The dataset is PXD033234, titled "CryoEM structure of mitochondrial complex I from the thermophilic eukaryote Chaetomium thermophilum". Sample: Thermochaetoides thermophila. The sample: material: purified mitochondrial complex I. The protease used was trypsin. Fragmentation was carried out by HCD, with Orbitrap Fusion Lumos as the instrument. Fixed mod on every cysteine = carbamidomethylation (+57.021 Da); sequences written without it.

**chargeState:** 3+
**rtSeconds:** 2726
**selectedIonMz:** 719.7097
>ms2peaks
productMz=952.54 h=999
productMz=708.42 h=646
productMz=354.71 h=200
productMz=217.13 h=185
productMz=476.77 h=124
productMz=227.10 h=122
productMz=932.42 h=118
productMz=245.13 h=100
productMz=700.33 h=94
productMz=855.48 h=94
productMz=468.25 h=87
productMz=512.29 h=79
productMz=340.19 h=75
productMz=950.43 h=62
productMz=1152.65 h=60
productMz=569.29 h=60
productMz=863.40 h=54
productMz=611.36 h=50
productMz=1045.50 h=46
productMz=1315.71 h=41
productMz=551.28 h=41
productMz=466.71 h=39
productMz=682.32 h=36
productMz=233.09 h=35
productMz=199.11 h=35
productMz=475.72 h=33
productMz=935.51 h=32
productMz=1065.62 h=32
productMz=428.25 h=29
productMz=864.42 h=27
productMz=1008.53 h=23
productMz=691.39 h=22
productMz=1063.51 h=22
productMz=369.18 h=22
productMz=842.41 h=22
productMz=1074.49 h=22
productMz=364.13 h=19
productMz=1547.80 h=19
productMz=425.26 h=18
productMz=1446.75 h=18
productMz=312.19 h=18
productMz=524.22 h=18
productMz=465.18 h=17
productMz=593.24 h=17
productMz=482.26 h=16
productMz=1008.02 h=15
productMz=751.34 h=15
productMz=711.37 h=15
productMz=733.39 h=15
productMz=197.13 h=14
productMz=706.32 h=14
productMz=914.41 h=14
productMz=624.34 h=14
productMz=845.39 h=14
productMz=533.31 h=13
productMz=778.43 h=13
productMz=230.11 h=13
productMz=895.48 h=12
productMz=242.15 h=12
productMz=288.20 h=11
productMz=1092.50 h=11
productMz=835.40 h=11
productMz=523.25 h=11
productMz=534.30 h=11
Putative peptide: AAPEIQTMYSIPFPVSHIR
Reliability: 99%
Calculated monoisotopic mass: 2156.1088 Da; Precursor mass error: -0.7 ppm; Bond coverage: 15 of 18; Protein match: NADH-ubiquinone oxidoreductase B14 subunit-like protein (CTHT_0023140, G0S4Q3); Residues: 35-53; Observed mass: 2156.107 Da; Residues whose order the peaks leave open: P3-E4, I18-R19
Ions assigned: 288.20 is y2, 425.26 is y3, 512.29 is y4, 611.36 is y5, 708.42 is y6, 354.71 is y6++, 855.48 is y7, 428.25 is y7++, 952.54 is y8, 476.77 is y8++, 1065.62 is y9, 533.31 is y9++, 1152.65 is y10, 1315.71 is y11, 1446.75 is y12, 1547.80 is y13, 1008.02 is y17++, 369.18 is b4, 482.26 is b5, 711.37 is b7, 842.41 is b8, 1092.50 is b10, 691.39 is y6-NH3, 935.51 is y8-NH3, 1074.49 is b10-H2O, 197.13 is internal-PV, 199.11 is internal-PE-CO, 217.13 is internal-PF-CO, 227.10 is internal-PE, 230.11 is internal-QT, 242.15 is internal-IQ, 245.13 is internal-PF, 340.19 is internal-PEI, 468.25 is internal-PEIQ, 524.22 is internal-QTMY, 534.30 is internal-PVSHI, 569.29 is internal-PEIQT, 700.33 is internal-PEIQTM, 1008.53 is y17++ isotope